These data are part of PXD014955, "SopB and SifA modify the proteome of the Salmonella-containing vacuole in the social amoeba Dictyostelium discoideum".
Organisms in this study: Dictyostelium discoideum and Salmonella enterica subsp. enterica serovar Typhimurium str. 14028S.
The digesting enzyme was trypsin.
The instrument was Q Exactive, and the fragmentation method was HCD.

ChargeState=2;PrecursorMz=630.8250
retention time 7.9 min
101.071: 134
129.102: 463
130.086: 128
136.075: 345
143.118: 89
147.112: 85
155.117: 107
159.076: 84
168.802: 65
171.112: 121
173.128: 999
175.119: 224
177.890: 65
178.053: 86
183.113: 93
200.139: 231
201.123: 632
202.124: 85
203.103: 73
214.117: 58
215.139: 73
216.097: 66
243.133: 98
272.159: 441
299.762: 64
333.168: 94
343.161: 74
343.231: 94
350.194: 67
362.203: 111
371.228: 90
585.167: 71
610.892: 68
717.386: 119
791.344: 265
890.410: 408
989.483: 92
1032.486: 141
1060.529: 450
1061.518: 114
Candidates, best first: {"TVAVVNEDAQSK": "almost certain, 99%"}
Cleavages seen: 6 of 11
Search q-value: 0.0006
From protein: Kinesin-related protein 1 (kif1, Q9NGQ2)
Position in protein: 357-368
Taxon: Dictyostelium discoideum
Interpreted peaks: 101.071: imm Q; 129.102: y1-H2O; 130.086: y1-NH3; 143.118: internal-VA-CO; 147.112: y1; 171.112: internal-VA; 173.128: a2; 183.113: b2-H2O; 201.123: b2; 202.124: b2 M+1; 214.117: internal-VN; 216.097: internal-QS; 272.159: b3; 343.161: internal-VNE; 343.231: a4; 362.203: y3; 371.228: b4; 791.344: y7; 890.410: y8; 989.483: y9; 1060.529: y10